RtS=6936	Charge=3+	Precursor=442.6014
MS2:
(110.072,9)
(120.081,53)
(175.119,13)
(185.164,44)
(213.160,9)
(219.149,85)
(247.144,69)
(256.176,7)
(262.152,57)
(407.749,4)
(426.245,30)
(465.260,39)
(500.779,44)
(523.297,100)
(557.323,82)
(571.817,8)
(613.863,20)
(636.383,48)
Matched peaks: 175.119: y1 +R, 407.749: y7^2, 465.260: y8^2 +N(deam), 500.779: y9^2 +A, 557.323: y10^2 +I, 613.863: y11^2 +L, 213.160: b2 +VL, 185.164: a2
Call: VLIAN(deam)RGEIALR - probable
PTMs: deamidation on N5
Elemental formula: C58H104N18O17
Mass error: -0.2 ppm
Intensity explained: 35%
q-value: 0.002
From protein: Biotin carboxylase (accC, Q88QD6)
Protein positions: 8-19
Neutral mass: 1324.782 Da
Residues whose order the peaks leave open: R6-L11

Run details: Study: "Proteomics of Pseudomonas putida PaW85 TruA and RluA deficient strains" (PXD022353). Taxonomy: Pseudomonas putida KT2440. Conditions of this sample: strain: PaW85 (KT2440 isogenic); material: whole cells; genotype: truA deletion; medium: M9 glucose + casamino acids; time: mid-log phase. The sample was digested using trypsin. Run on LTQ Orbitrap XL.